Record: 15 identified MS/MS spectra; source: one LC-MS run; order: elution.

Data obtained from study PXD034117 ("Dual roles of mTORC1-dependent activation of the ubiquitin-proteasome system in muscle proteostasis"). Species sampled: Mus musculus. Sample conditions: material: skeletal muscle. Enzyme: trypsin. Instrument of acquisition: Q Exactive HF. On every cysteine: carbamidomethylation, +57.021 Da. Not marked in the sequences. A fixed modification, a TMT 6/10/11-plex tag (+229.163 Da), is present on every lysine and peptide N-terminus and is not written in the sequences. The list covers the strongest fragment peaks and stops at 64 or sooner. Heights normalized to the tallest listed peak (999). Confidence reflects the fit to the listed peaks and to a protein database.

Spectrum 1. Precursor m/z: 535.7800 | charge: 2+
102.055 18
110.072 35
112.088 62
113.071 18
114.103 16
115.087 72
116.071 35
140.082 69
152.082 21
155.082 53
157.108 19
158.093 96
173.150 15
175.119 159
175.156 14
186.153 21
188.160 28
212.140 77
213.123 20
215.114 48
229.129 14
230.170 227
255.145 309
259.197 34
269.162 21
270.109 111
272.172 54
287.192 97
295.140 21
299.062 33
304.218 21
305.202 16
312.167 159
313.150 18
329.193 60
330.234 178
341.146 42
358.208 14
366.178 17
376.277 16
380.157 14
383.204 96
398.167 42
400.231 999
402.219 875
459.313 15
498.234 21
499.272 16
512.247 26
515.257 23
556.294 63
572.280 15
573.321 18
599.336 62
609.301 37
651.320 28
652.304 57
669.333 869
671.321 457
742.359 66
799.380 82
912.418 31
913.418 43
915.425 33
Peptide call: GDPGDAGPR [90%]
Mods: only the fixed ones
Molecular formula: C41[13C]4H72N13[15N]O16
Intensity explained: 82%
Cleavages seen: 8 of 8
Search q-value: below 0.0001
Residues whose order the peaks leave open: none
What each peak is: 175.119 -> y1 | 272.172 -> y2 | 329.193 -> y3 | 400.231 -> y4 | 515.257 -> y5 | 572.280 -> y6 | 669.333 -> y7 | 287.192 -> b1 | 402.219 -> b2 | 499.272 -> b3 | 556.294 -> b4 | 671.321 -> b5 | 742.359 -> b6 | 799.380 -> b7 | 157.108 -> y1-H2O | 158.093 -> y1-NH3 | 255.145 -> y2-NH3 | 312.167 -> y3-NH3 | 383.204 -> y4-NH3 | 498.234 -> y5-NH3 | 651.320 -> y7-H2O | 652.304 -> y7-NH3 | 259.197 -> a1 | 155.082 -> int(PG) | 270.109 -> int(DPG) | 341.146 -> int(PGDA) | 398.167 -> int(PGDAG) | 112.088 -> R-NH3 immonium | 230.170 -> whole tag

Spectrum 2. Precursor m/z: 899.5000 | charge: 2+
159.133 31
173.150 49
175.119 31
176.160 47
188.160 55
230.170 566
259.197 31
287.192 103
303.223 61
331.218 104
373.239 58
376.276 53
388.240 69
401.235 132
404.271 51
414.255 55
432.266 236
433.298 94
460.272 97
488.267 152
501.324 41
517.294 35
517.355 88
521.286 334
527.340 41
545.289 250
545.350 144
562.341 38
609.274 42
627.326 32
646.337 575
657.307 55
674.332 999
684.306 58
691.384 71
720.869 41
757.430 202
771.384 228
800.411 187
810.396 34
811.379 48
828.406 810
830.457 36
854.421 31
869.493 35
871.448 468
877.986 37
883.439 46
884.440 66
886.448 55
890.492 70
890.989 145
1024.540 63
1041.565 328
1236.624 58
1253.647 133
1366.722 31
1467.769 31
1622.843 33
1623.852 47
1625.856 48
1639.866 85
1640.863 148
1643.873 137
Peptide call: TTLPDGHREEGK [99%]
Mods: only the fixed ones
Molecular formula: C71[13C]8H130N20[15N]2O25
Intensity explained: 36%
Cleavages seen: 8 of 11
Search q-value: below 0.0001
Residues whose order the peaks leave open: P4-D5, G6-R8
What each peak is: 376.276 -> y1 | 433.298 -> y2 | 562.341 -> y3 | 691.384 -> y4 | 1041.565 -> y7 | 521.286 -> y7^2 | 1253.647 -> y9 | 627.326 -> y9^2 | 1366.722 -> y10 | 1467.769 -> y11 | 331.218 -> b1 | 432.266 -> b2 | 545.350 -> b3 | 757.430 -> b5 | 830.457 -> y5-NH3 | 1024.540 -> y7-NH3 | 1236.624 -> y9-NH3 | 414.255 -> b2-H2O | 527.340 -> b3-H2O | 303.223 -> a1 | 404.271 -> a2 | 517.355 -> a3 | 890.492 -> p-H2O^2 | 890.989 -> p-NH3^2 | 230.170 -> whole tag

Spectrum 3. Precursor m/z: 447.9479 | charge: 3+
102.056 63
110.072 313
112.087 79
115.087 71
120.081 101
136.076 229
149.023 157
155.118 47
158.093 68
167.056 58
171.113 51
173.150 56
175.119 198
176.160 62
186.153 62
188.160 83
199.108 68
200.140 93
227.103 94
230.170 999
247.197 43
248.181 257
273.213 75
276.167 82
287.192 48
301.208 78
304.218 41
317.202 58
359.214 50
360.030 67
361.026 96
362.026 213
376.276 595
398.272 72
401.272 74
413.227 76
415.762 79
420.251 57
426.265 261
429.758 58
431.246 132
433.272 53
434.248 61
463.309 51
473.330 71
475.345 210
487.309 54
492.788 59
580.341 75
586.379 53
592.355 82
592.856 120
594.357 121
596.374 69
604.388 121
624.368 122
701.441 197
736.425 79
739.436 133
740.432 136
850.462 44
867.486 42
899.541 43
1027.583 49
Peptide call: GRPTPEVK [99%]
Mods: only the fixed ones
Molecular formula: C54[13C]8H106N14[15N]2O16
Intensity explained: 39%
Cleavages seen: 6 of 7
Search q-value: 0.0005
Residues whose order the peaks leave open: P3-T4
What each peak is: 376.276 -> y1 | 475.345 -> y2 | 604.388 -> y3 | 701.441 -> y4 | 899.541 -> y6 | 287.192 -> b1 | 867.486 -> b6 | 434.248 -> b6^2 | 586.379 -> y3-H2O | 426.265 -> b2-NH3 | 624.368 -> b4-NH3 | 850.462 -> b6-NH3 | 102.056 -> E immonium | 112.087 -> R-NH3 immonium | 230.170 -> whole tag

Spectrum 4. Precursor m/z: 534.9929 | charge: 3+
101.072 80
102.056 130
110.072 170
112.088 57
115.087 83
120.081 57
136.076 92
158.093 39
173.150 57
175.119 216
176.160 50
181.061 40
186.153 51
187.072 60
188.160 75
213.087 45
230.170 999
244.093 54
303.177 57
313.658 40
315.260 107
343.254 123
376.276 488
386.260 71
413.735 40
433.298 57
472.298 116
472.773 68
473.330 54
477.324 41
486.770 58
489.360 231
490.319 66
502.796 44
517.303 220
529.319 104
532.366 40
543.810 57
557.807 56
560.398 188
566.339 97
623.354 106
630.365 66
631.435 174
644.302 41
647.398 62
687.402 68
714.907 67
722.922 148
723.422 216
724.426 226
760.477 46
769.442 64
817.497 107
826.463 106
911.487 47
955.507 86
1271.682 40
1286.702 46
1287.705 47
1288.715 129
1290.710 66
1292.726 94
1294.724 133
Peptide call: IEGTRGEAALK [99%]
Mods: only the fixed ones
Molecular formula: C64[13C]8H125N17[15N]2O21
Intensity explained: 49%
Cleavages seen: 10 of 10
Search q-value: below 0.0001
Residues whose order the peaks leave open: none
What each peak is: 376.276 -> y1 | 489.360 -> y2 | 560.398 -> y3 | 631.435 -> y4 | 760.477 -> y5 | 817.497 -> y6 | 566.339 -> y9^2 | 343.254 -> b1 | 472.298 -> b2 | 529.319 -> b3 | 630.365 -> b4 | 486.770 -> b7^2 | 557.807 -> b9^2 | 769.442 -> b5-NH3 | 826.463 -> b6-NH3 | 413.735 -> b6-NH3^2 | 955.507 -> b7-NH3 | 315.260 -> a1 | 102.056 -> E immonium | 112.088 -> R-NH3 immonium | 230.170 -> whole tag

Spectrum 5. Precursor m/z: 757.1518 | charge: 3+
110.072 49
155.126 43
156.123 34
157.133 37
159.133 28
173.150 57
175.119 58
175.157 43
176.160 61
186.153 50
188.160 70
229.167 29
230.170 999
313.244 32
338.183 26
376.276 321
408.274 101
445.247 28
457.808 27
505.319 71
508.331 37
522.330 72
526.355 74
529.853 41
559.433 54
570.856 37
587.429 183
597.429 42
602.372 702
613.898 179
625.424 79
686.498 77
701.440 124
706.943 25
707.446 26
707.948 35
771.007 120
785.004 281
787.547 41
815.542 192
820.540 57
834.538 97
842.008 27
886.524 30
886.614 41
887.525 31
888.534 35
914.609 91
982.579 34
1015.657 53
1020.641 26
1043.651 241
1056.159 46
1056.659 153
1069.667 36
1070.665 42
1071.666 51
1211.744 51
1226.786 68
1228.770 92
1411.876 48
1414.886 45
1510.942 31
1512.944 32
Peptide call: KVEVEPAKVPEK [99%]
Mods: only the fixed ones
Molecular formula: C93[13C]16H185N19[15N]4O27
Intensity explained: 72%
Cleavages seen: 11 of 11
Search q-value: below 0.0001
Residues whose order the peaks leave open: none
What each peak is: 376.276 -> y1 | 505.319 -> y2 | 602.372 -> y3 | 701.440 -> y4 | 529.853 -> y5^2 | 1226.786 -> y7 | 613.898 -> y7^2 | 842.008 -> y11^2 | 587.429 -> b1 | 686.498 -> b2 | 815.542 -> b3 | 408.274 -> b3^2 | 914.609 -> b4 | 457.808 -> b4^2 | 1043.651 -> b5 | 522.330 -> b5^2 | 570.856 -> b6^2 | 1211.744 -> b7 | 785.004 -> b8^2 | 834.538 -> b9^2 | 559.433 -> a1 | 787.547 -> a3 | 886.614 -> a4 | 1015.657 -> a5 | 526.355 -> int(PAK) | 625.424 -> int(PAKV) | 230.170 -> whole tag

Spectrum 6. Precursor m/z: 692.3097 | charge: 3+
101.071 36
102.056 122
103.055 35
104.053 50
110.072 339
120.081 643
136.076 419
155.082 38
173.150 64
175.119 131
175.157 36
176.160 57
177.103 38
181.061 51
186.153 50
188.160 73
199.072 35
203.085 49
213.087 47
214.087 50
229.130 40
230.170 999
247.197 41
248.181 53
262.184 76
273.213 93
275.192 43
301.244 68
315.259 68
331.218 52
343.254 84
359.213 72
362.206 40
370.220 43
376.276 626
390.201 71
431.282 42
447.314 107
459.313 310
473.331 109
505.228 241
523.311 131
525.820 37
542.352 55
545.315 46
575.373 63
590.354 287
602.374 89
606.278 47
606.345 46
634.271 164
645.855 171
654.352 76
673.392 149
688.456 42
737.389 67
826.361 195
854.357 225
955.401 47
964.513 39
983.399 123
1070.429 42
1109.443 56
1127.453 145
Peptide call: CDEGYESGFM[Oxidation]MM[Oxidation]K [95%]
Mods: oxidation on M10 and oxidation on M12
Molecular formula: C81[13C]8H137N17[15N]2O29S4
Intensity explained: 64%
Cleavages seen: 10 of 12
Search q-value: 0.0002
Residues whose order the peaks leave open: G4-Y5, F9-M10
What each peak is: 376.276 -> y1 | 523.311 -> y2 | 654.352 -> y3 | 390.201 -> b1 | 505.228 -> b2 | 634.271 -> b3 | 854.357 -> b5 | 983.399 -> b6 | 1070.429 -> b7 | 1127.453 -> b8 | 459.313 -> y2-CH4SO | 590.354 -> y3-CH4SO | 737.389 -> y4-CH4SO | 1109.443 -> b8-H2O | 362.206 -> a1 | 606.278 -> a3 | 826.361 -> a5 | 955.401 -> a6 | 102.056 -> E immonium | 104.053 -> M immonium | 120.081 -> F immonium | 136.076 -> Y immonium | 230.170 -> whole tag

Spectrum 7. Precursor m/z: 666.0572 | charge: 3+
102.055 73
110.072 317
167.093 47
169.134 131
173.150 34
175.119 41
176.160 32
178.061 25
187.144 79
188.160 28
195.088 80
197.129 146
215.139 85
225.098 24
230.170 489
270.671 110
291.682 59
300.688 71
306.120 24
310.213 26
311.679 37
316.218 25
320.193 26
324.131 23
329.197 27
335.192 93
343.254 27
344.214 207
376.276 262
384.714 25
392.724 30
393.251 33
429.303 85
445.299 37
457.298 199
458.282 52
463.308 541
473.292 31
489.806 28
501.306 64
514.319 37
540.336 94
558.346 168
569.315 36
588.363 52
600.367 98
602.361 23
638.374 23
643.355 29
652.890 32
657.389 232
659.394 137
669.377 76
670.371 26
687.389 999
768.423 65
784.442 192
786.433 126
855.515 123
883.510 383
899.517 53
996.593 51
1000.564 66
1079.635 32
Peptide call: NITEPVITLEGHSK [99%]
Mods: only the fixed ones
Molecular formula: C83[13C]8H152N20[15N]2O27
Intensity explained: 87%
Cleavages seen: 13 of 13
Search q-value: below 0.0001
Residues whose order the peaks leave open: none
What each peak is: 376.276 -> y1 | 463.308 -> y2 | 600.367 -> y3 | 300.688 -> y3^2 | 657.389 -> y4 | 329.197 -> y4^2 | 786.433 -> y5 | 899.517 -> y6 | 1000.564 -> y7 | 344.214 -> b1 | 457.298 -> b2 | 558.346 -> b3 | 687.389 -> b4 | 784.442 -> b5 | 883.510 -> b6 | 996.593 -> b7 | 445.299 -> y2-H2O | 291.682 -> y3-H2O^2 | 320.193 -> y4-H2O^2 | 768.423 -> y5-H2O | 384.714 -> y5-H2O^2 | 540.336 -> b3-H2O | 669.377 -> b4-H2O | 1079.635 -> b8-H2O | 316.218 -> a1 | 429.303 -> a2 | 659.394 -> a4 | 855.515 -> a6 | 167.093 -> int(GH-CO) | 169.134 -> int(PV-CO) | 187.144 -> int(IT-CO) | 195.088 -> int(GH) | 197.129 -> int(PV) | 215.139 -> int(IT) | 225.098 -> int(HS) | 306.120 -> int(EGH-H2O) | 310.213 -> int(PVI) | 324.131 -> int(EGH) | 102.055 -> E immonium | 110.072 -> H immonium | 230.170 -> whole tag

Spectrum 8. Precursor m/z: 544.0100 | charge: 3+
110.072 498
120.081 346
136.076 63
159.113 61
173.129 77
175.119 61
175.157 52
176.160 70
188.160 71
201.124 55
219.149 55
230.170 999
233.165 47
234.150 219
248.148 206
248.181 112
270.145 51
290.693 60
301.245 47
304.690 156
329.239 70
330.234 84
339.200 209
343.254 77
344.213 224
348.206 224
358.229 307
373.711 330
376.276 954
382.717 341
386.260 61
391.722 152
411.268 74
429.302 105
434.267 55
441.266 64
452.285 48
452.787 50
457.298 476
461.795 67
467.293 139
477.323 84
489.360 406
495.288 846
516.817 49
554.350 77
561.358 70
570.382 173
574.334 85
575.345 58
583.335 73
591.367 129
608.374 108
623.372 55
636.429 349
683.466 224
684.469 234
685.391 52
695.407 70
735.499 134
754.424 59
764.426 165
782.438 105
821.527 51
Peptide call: QHLSSIVFIK [99%]
Mods: only the fixed ones
Molecular formula: C71[13C]8H130N16[15N]2O18
Intensity explained: 63%
Cleavages seen: 9 of 9
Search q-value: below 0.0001
Residues whose order the peaks leave open: none
What each peak is: 376.276 -> y1 | 489.360 -> y2 | 636.429 -> y3 | 735.499 -> y4 | 358.229 -> b1 | 495.288 -> b2 | 248.148 -> b2^2 | 608.374 -> b3 | 304.690 -> b3^2 | 695.407 -> b4 | 348.206 -> b4^2 | 782.438 -> b5 | 391.722 -> b5^2 | 339.200 -> b4-H2O^2 | 764.426 -> b5-H2O | 382.717 -> b5-H2O^2 | 330.234 -> a1 | 467.293 -> a2 | 173.129 -> int(LS-CO) | 201.124 -> int(LS) | 110.072 -> H immonium | 120.081 -> F immonium | 230.170 -> whole tag

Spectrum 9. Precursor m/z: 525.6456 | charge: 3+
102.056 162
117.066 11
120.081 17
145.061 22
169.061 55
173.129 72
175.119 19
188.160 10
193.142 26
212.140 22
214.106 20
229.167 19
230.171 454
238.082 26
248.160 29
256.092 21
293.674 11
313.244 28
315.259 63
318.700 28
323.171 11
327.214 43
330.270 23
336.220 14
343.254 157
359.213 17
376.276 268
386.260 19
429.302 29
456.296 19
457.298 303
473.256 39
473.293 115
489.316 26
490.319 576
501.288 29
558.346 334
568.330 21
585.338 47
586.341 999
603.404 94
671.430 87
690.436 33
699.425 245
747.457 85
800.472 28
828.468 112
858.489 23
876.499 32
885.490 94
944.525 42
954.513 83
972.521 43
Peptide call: LNEIEGSLNK [99%]
Mods: only the fixed ones
Molecular formula: C63[13C]8H121N15[15N]2O22
Intensity explained: 87%
Cleavages seen: 9 of 9
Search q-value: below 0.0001
Residues whose order the peaks leave open: none
What each peak is: 376.276 -> y1 | 490.319 -> y2 | 603.404 -> y3 | 690.436 -> y4 | 747.457 -> y5 | 876.499 -> y6 | 343.254 -> b1 | 457.298 -> b2 | 586.341 -> b3 | 699.425 -> b4 | 828.468 -> b5 | 885.490 -> b6 | 972.521 -> b7 | 473.293 -> y2-NH3 | 858.489 -> y6-H2O | 568.330 -> b3-H2O | 954.513 -> b7-H2O | 315.259 -> a1 | 429.302 -> a2 | 558.346 -> a3 | 671.430 -> a4 | 800.472 -> a5 | 944.525 -> a7 | 117.066 -> int(GS-CO) | 145.061 -> int(GS) | 102.056 -> E immonium | 230.171 -> whole tag

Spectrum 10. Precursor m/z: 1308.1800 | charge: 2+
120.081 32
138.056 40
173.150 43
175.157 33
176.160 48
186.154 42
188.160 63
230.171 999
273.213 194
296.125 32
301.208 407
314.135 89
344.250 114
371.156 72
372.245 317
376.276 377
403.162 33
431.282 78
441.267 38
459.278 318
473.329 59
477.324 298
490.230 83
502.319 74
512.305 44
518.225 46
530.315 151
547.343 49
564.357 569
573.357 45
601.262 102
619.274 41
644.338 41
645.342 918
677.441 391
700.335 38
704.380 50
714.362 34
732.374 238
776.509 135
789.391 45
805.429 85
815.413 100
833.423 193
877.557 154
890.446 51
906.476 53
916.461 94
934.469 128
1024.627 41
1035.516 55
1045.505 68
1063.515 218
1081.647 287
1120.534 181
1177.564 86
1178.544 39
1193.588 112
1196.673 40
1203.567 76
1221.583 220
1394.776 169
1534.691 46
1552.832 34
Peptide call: AASADSTTEGTPTDGFTVLSTK [99%]
Mods: only the fixed ones
Molecular formula: C106[13C]8H185N25[15N]2O42
Intensity explained: 89%
Cleavages seen: 20 of 21
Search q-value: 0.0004
Residues whose order the peaks leave open: P12-T13
What each peak is: 376.276 -> y1 | 477.324 -> y2 | 564.357 -> y3 | 677.441 -> y4 | 776.509 -> y5 | 877.557 -> y6 | 1024.627 -> y7 | 1081.647 -> y8 | 1196.673 -> y9 | 1394.776 -> y11 | 1552.832 -> y13 | 301.208 -> b1 | 372.245 -> b2 | 459.278 -> b3 | 530.315 -> b4 | 645.342 -> b5 | 732.374 -> b6 | 833.423 -> b7 | 934.469 -> b8 | 1063.515 -> b9 | 1120.534 -> b10 | 1221.583 -> b11 | 441.267 -> b3-H2O | 512.305 -> b4-H2O | 714.362 -> b6-H2O | 815.413 -> b7-H2O | 916.461 -> b8-H2O | 1045.505 -> b9-H2O | 1203.567 -> b11-H2O | 273.213 -> a1 | 344.250 -> a2 | 431.282 -> a3 | 502.319 -> a4 | 704.380 -> a6 | 805.429 -> a7 | 906.476 -> a8 | 1035.516 -> a9 | 1193.588 -> a11 | 296.125 -> int(PTD-H2O) | 314.135 -> int(PTD) | 371.156 -> int(PTDG) | 518.225 -> int(PTDGF) | 619.274 -> int(PTDGFT) | 120.081 -> F immonium | 230.171 -> whole tag

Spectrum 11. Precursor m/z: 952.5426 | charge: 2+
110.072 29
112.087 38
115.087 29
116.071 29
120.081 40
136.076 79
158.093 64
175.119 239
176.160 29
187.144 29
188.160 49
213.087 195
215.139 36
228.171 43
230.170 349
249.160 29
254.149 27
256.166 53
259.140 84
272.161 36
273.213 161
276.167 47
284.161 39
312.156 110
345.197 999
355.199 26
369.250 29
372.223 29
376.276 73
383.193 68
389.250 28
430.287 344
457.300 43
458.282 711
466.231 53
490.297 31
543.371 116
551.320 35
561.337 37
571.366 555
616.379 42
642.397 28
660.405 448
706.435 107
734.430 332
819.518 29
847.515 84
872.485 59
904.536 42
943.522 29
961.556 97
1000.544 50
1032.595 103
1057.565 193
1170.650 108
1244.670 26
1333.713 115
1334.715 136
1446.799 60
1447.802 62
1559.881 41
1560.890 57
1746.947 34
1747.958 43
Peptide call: DIIYIGGAPDVATLTR [99%]
Mods: only the fixed ones
Molecular formula: C83[13C]4H143N20[15N]O26
Intensity explained: 88%
Cleavages seen: 14 of 15
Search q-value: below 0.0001
Residues whose order the peaks leave open: P9-D10
What each peak is: 175.119 -> y1 | 276.167 -> y2 | 389.250 -> y3 | 490.297 -> y4 | 561.337 -> y5 | 660.405 -> y6 | 872.485 -> y8 | 943.522 -> y9 | 1000.544 -> y10 | 1057.565 -> y11 | 1170.650 -> y12 | 1333.713 -> y13 | 1446.799 -> y14 | 1559.881 -> y15 | 345.197 -> b1 | 458.282 -> b2 | 571.366 -> b3 | 734.430 -> b4 | 847.515 -> b5 | 904.536 -> b6 | 961.556 -> b7 | 1032.595 -> b8 | 1244.670 -> b10 | 158.093 -> y1-NH3 | 259.140 -> y2-NH3 | 372.223 -> y3-NH3 | 642.397 -> y6-H2O | 430.287 -> a2 | 543.371 -> a3 | 706.435 -> a4 | 819.518 -> a5 | 187.144 -> int(TL-CO) | 213.087 -> int(PD) | 215.139 -> int(TL) | 254.149 -> int(VAT-H2O) | 272.161 -> int(VAT) | 312.156 -> int(PDV) | 383.193 -> int(APDV) | 112.087 -> R-NH3 immonium | 136.076 -> Y immonium | 230.170 -> whole tag | 1334.715 -> y13 M+1 | 1447.802 -> y14 M+1 | 1560.890 -> y15 M+1

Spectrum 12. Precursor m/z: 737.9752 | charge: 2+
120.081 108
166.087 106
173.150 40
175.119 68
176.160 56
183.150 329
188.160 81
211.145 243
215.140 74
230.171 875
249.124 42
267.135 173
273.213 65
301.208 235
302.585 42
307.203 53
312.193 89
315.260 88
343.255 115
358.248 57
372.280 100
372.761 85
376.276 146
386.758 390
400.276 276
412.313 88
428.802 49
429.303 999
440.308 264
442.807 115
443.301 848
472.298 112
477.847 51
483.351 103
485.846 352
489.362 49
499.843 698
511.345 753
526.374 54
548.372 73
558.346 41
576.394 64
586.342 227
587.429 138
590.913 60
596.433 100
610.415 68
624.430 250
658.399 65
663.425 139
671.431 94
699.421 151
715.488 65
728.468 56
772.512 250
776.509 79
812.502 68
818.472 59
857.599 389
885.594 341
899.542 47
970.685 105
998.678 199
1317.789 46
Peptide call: LENIISSLK [90%]
Mods: only the fixed ones
Molecular formula: C61[13C]8H121N13[15N]2O19
Intensity explained: 20%
Cleavages seen: 8 of 8
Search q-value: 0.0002
Residues whose order the peaks leave open: none
What each peak is: 376.276 -> y1 | 489.362 -> y2 | 576.394 -> y3 | 663.425 -> y4 | 776.509 -> y5 | 343.255 -> b1 | 472.298 -> b2 | 586.342 -> b3 | 699.421 -> b4 | 812.502 -> b5 | 899.542 -> b6 | 315.260 -> a1 | 558.346 -> a3 | 671.431 -> a4 | 230.171 -> whole tag

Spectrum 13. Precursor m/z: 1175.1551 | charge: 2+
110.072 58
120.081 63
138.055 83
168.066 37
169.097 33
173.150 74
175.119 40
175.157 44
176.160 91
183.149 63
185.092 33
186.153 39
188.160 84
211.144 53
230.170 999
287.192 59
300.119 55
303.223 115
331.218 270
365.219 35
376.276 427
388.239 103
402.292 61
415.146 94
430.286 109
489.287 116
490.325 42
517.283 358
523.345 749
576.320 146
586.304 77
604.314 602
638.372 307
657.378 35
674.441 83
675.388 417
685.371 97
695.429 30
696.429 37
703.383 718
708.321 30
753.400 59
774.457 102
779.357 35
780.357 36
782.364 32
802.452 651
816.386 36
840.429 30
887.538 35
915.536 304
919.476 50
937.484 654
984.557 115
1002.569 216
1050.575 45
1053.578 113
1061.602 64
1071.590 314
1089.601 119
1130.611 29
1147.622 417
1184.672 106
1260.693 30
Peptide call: TGESVVLSSIPLPSDDFK [99%]
Mods: only the fixed ones
Molecular formula: C100[13C]8H175N21[15N]2O34
Intensity explained: 87%
Cleavages seen: 17 of 17
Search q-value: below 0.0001
Residues whose order the peaks leave open: none
What each peak is: 376.276 -> y1 | 523.345 -> y2 | 638.372 -> y3 | 753.400 -> y4 | 840.429 -> y5 | 937.484 -> y6 | 1050.575 -> y7 | 1147.622 -> y8 | 331.218 -> b1 | 388.239 -> b2 | 517.283 -> b3 | 604.314 -> b4 | 703.383 -> b5 | 802.452 -> b6 | 915.536 -> b7 | 1002.569 -> b8 | 1089.601 -> b9 | 919.476 -> y6-H2O | 586.304 -> b4-H2O | 685.371 -> b5-H2O | 984.557 -> b8-H2O | 1071.590 -> b9-H2O | 1184.672 -> b10-H2O | 303.223 -> a1 | 489.287 -> a3 | 576.320 -> a4 | 675.388 -> a5 | 774.457 -> a6 | 887.538 -> a7 | 1061.602 -> a9 | 183.149 -> int(IP-CO) | 185.092 -> int(PS) | 211.144 -> int(IP) | 300.119 -> int(PSD) | 415.146 -> int(PSDD) | 120.081 -> F immonium | 230.170 -> whole tag

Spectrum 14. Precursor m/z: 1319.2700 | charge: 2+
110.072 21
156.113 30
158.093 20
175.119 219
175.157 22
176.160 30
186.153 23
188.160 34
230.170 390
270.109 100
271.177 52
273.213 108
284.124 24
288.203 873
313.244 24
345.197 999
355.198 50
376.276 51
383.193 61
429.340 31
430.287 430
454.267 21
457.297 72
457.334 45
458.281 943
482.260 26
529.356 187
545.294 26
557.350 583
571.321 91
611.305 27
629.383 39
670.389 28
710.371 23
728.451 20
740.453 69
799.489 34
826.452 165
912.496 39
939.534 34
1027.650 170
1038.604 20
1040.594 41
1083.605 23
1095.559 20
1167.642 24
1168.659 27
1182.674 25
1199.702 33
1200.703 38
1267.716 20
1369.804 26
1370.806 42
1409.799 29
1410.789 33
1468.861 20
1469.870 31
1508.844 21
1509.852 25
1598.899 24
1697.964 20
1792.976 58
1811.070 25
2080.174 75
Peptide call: DIVTESSKFDLVSFIPLLR [90%]
Mods: only the fixed ones
Molecular formula: C117[13C]8H203N25[15N]2O34
Intensity explained: 68%
Cleavages seen: 5 of 18
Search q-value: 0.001
Residues whose order the peaks leave open: T4-L17
What each peak is: 175.119 -> y1 | 288.203 -> y2 | 345.197 -> b1 | 458.281 -> b2 | 557.350 -> b3 | 158.093 -> y1-NH3 | 271.177 -> y2-NH3 | 430.287 -> a2 | 529.356 -> a3 | 230.170 -> whole tag
Probably co-isolated: DIVPGDIVEVAVGDKVPADIR [z=2] - 571.321 -> y5 | 670.389 -> y6 | 826.452 -> b6 | 939.534 -> b7 | 1027.650 -> y7 | 1038.604 -> b8 | 1167.642 -> b9 | 1199.702 -> y9 | 1369.804 -> y11 | 1468.861 -> y12

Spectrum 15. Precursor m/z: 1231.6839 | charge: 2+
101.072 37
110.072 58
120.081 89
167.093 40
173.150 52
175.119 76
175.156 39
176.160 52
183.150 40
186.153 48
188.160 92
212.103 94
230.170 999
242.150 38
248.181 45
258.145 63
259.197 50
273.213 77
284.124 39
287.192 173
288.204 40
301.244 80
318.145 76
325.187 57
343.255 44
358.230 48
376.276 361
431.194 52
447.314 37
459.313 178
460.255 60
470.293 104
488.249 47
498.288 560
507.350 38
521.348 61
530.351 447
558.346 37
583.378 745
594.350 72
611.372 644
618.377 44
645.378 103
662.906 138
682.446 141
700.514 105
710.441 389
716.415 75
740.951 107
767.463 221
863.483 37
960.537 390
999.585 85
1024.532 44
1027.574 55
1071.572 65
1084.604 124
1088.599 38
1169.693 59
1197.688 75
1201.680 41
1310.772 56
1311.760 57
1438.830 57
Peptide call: GPNIVGPYGILQPFADAM[Oxidation]K [98%]
Mods: oxidation on M18
Molecular formula: C108[13C]8H182N24[15N]2O30S
Intensity explained: 78%
Cleavages seen: 12 of 18
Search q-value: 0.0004
Residues whose order the peaks leave open: P2-N3, P7-Y8, P13-D16, A17-M18
What each peak is: 376.276 -> y1 | 594.350 -> y3 | 1024.532 -> y7 | 1088.599 -> y18^2 | 287.192 -> b1 | 498.288 -> b3 | 611.372 -> b4 | 710.441 -> b5 | 767.463 -> b6 | 1027.574 -> b8 | 1084.604 -> b9 | 1197.688 -> b10 | 1310.772 -> b11 | 1438.830 -> b12 | 459.313 -> y2-CH4SO | 530.351 -> y3-CH4SO | 645.378 -> y4-CH4SO | 716.415 -> y5-CH4SO | 863.483 -> y6-CH4SO | 960.537 -> y7-CH4SO | 1201.680 -> y9-CH4SO | 259.197 -> a1 | 470.293 -> a3 | 583.378 -> a4 | 682.446 -> a5 | 999.585 -> a8 | 1169.693 -> a10 | 318.145 -> int(GPY) | 325.187 -> int(PNI) | 431.194 -> int(PFAD) | 101.072 -> Q immonium | 120.081 -> F immonium | 230.170 -> whole tag